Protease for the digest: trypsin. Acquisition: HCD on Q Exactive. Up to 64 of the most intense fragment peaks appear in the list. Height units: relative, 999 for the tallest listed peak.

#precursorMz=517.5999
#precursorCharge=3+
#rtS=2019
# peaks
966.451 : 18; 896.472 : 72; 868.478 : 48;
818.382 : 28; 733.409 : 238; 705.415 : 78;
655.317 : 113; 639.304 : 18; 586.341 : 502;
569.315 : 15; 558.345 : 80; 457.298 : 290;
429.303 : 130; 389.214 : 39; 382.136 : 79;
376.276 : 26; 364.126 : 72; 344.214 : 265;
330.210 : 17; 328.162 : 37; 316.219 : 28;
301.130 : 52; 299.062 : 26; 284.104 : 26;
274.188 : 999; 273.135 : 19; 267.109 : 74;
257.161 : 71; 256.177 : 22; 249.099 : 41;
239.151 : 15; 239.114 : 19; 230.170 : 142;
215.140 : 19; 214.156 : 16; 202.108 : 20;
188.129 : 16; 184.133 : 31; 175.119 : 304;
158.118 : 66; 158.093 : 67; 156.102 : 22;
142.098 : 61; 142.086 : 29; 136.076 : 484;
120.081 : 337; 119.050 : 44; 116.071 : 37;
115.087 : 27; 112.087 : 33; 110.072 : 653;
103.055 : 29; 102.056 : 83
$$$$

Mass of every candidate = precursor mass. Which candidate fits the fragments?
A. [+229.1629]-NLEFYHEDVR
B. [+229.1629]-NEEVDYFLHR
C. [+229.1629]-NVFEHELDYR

[+229.1629]-NLEFYHEDVR, candidate A.

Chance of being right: 0.99
Annotation: 175.119 y1, 274.188 y2, 389.214 y3, 655.317 y5, 328.162 y5 2+, 818.382 y6, 344.214 b1, 457.298 b2, 586.341 b3, 733.409 b4, 896.472 b5, 639.304 b8 2+, 158.093 y1-NH3, 256.177 y2-H2O, 257.161 y2-NH3, 569.315 b3-NH3, 316.219 a1, 429.303 a2, 558.345 a3, 705.415 a4, 868.478 a5, 239.114 int HE-CO, 249.099 int HE-H2O, 267.109 int HE, 273.135 int YH-CO, 301.130 int YH, 364.126 int HED-H2O, 382.136 int HED, 102.056 Imm-E, 110.072 Imm-H, 112.087 Imm-R-NH3, 120.081 Imm-F, 136.076 Imm-Y, 230.170 whole tag